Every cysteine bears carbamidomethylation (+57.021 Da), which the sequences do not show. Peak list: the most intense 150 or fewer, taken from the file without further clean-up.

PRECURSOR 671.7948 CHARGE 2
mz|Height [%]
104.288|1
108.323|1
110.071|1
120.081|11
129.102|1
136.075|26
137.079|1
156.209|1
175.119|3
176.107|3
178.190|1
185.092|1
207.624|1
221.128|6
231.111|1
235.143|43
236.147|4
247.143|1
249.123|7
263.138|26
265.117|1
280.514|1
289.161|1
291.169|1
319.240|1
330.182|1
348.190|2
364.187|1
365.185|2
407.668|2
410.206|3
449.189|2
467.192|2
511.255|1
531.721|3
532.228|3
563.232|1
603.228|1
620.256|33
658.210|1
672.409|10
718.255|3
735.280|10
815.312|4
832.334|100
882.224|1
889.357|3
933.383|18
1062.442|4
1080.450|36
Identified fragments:
120.081 Imm-F
136.075 Imm-Y
137.079 Imm-Y iso1
175.119 y1
221.128 FT-CO internal
231.111 FT-H2O internal
235.143 a2
236.147 a2 iso1
247.143 VF internal
249.123 FT internal
263.138 b2
289.161 y2
330.182 VFT-H2O internal
348.190 VFT internal
407.668 y7-H2O²⁺
410.206 b3
449.189 y3
467.192 y8²⁺
511.255 b4
531.721 y9-H2O²⁺
563.232 y4
603.228 y5-NH3
620.256 y5
718.255 y6-NH3
735.280 y6
815.312 y7-NH3
832.334 y7
933.383 y8
1062.442 y9-H2O
1080.450 y9
Top hit: YVFTPDGNCNR
Estimated confidence: very high, 99%
Molecular formula: C57H83N17O19S
Theoretical neutral mass: 1341.5772 Da
Precursor error: -1.6 ppm
Share of listed intensity explained: 91%
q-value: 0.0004

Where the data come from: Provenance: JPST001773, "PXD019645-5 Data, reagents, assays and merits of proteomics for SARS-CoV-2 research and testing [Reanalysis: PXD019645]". Protease: trypsin. Mass spectrometer: Orbitrap Fusion Lumos.